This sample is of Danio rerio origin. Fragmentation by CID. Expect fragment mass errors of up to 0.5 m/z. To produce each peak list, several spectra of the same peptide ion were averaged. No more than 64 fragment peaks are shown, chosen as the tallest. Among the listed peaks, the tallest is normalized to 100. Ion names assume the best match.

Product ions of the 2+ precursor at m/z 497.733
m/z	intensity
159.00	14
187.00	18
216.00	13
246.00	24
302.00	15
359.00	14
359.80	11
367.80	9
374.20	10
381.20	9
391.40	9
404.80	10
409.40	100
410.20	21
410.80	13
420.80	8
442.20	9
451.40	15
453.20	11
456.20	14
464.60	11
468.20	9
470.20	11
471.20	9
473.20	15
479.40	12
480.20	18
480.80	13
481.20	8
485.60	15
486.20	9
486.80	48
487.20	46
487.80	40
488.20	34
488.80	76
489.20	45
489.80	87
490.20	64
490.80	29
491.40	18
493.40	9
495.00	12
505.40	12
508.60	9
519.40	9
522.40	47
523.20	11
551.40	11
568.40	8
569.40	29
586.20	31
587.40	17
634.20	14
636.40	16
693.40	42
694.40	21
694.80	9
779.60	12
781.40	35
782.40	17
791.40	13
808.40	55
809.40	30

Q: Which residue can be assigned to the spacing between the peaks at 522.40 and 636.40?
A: The observed gap, 114.00, agrees with the residue mass of asparagine (N), 114.04.

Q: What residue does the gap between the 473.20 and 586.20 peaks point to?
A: Observed 113.00, residue mass 113.08, matched to leucine or isoleucine (L/I).

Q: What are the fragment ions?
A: y2+ +AR = 246.00; y3+ +Y = 409.40; y4+ +I = 522.40; y5+ +N = 636.40; y6+ +G = 693.40; y7+ +D = 808.40; y7++ = 404.80; b2+ +DA = 187.00; b3+ +D = 302.00; b4+ +G = 359.00; b5+ +N = 473.20; b6+ +I = 586.20; b5-NH3+ = 456.20; a2+ = 159.00; parent-H2O++ = 488.80; y3+ isotope = 410.20; y6+ isotope = 694.40; y7+ isotope = 809.40

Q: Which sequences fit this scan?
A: DADGNIYAR (0.99)